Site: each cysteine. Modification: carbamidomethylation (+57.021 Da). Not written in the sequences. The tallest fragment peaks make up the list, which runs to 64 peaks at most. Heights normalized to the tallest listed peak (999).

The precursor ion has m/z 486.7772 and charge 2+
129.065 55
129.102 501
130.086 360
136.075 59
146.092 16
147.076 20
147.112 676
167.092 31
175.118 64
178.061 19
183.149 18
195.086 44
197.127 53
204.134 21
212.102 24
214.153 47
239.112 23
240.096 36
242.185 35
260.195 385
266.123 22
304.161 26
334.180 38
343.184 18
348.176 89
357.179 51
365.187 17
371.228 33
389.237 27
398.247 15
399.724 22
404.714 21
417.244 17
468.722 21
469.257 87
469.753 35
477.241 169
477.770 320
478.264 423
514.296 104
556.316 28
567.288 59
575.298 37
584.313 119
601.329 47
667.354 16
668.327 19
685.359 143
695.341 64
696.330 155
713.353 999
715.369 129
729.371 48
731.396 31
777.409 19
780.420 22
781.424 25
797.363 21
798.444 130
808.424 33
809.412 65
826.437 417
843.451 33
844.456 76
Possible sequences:
* QIRGEELK (prob. 0.98)
Modifications: none | Formula: C41H73N13O14 | Theoretical neutral mass: 971.5400 Da | Intensity explained: 78% | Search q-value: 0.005 | From protein: Vitellogenin-6 (vit-6, P18948) | Location: 1142-1149 | Taxon: Caenorhabditis elegans | Precursor neutral mass: 971.540 Da | Cleavage: one end was not made by the enzyme | Residues the ladder does not order: Q1-I2, G4-E5
Ions assigned: 129.102 y1-H2O; 130.086 y1-NH3; 147.112 y1; 214.153 a2; 242.185 y2-H2O; 260.195 y2; 348.176 b6-H2O^2+; 357.179 b6^2+; 371.228 y3-H2O; 389.237 y3; 398.247 b3; 404.714 b7-H2O^2+; 477.770 parent-H2O^2+; 478.264 parent-NH3^2+; 556.316 a5; 567.288 b5-NH3; 575.298 y5; 584.313 b5; 685.359 a6; 695.341 b6-H2O; 696.330 b6-NH3; 713.353 b6; 731.396 y6; 798.444 a7; 808.424 b7-H2O; 809.412 b7-NH3; 826.437 b7

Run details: The sample was sourced from Caenorhabditis elegans. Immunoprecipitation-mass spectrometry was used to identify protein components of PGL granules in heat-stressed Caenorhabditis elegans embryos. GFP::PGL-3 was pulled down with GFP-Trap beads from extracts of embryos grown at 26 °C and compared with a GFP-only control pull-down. Sample details: material: embryos; treatment: heat stress (26 °C); extract: GFP-Trap immunoprecipitation. The peptides come from proteins digested with trypsin. Run on Orbitrap Exploris 480, fragmented with HCD.